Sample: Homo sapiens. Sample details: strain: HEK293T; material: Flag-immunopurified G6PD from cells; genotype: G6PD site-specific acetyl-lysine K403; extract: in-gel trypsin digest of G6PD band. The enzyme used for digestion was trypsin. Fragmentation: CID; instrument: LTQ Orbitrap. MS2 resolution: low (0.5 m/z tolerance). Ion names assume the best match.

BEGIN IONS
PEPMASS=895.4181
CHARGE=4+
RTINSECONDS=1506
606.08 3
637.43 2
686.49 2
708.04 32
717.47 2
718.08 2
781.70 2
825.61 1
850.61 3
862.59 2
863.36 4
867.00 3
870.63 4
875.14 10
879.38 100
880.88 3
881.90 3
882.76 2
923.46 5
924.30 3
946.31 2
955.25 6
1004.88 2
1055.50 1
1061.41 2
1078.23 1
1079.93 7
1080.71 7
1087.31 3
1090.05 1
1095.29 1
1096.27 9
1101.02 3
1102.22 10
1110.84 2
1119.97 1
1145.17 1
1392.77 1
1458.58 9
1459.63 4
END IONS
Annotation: 781.70 [y14^2], 606.08 [b10^2], 879.38 [b15^2], 1102.22 [b29^3], 923.46 [a8], 1096.27 [b29-17^3 or b29-18^3], 1458.58 [b26-18^2 or b26-17^2]
Best match: DVMQNHLLQMLC(triox)LVAMEKPASTNSDDVRDEK (30%)
Measured neutral mass: 3577.643 Da